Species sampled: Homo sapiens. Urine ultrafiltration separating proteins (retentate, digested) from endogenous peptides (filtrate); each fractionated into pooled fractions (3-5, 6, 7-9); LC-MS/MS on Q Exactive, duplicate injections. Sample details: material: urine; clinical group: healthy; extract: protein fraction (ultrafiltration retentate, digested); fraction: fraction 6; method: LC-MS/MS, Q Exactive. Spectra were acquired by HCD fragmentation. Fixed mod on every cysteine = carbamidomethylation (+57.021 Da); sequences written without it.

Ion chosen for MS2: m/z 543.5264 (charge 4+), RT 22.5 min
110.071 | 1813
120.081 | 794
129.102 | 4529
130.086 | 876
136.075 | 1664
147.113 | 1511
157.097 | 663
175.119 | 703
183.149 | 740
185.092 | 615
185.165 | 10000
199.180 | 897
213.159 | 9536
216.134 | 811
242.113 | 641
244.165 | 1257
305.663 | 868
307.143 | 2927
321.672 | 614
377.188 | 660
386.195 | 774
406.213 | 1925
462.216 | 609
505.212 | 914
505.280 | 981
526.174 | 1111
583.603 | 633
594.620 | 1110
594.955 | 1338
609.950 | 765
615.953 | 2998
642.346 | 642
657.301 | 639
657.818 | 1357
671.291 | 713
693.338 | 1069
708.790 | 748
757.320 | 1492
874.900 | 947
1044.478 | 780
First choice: VLLPSKDVM[Oxidation]QGTDEHVVCK
Match confidence: 99%
Precursor error: +0.1 ppm
Protein: Immunoglobulin heavy constant mu (IGHM, P01871)
Protein positions: 71-89
Taxon: Homo sapiens
Matched peaks: 110.071 [immonium H] | 129.102 [y1-H2O] | 130.086 [y1-NH3] | 147.113 [y1] | 157.097 [int(PS-CO)] | 185.092 [int(PS)] | 185.165 [a2] | 213.159 [b2] | 216.134 [int(SK)] | 307.143 [y2] | 321.672 [y5++] | 377.188 [y6-H2O++] | 386.195 [y6++] | 406.213 [y3] | 462.216 [y16++++] | 505.280 [y4] | 583.603 [y15+++] | 615.953 [y16+++] | 874.900 [y15++] | 1044.478 [y9]